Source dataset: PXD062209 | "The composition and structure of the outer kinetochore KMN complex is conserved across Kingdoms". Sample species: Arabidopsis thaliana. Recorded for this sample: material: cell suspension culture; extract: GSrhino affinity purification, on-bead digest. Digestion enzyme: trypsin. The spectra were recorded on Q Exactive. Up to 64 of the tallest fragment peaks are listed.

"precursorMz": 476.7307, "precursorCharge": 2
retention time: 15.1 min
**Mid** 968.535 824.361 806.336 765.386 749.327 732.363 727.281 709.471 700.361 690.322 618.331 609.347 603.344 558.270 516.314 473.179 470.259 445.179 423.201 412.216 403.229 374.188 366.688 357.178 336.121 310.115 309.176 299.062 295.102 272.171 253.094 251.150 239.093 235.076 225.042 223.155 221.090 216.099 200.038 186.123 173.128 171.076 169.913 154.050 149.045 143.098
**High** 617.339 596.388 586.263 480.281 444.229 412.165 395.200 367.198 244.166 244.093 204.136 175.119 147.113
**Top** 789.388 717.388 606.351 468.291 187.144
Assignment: YGDHLYGK (prob. 0.99)
Mods: none
Monoisotopic mass: 951.4450 Da
Error: +1.9 ppm
Intensity explained: 35%
Bonds covered: 7 of 7
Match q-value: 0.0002
Order not shown by the fragments: none
Annotated peaks:
789.388,y7
395.200,y7^2
367.198,y3
586.263,b5
147.113,y1
204.136,y2
480.281,y4
617.339,y5
558.270,a5
423.201,internal GDHL
473.179,b4
732.363,y6
310.115,internal GDH
366.688,y6^2
309.176,y5^2
806.336,b7
221.090,b2
336.121,b3
186.123,y2-18
749.327,b6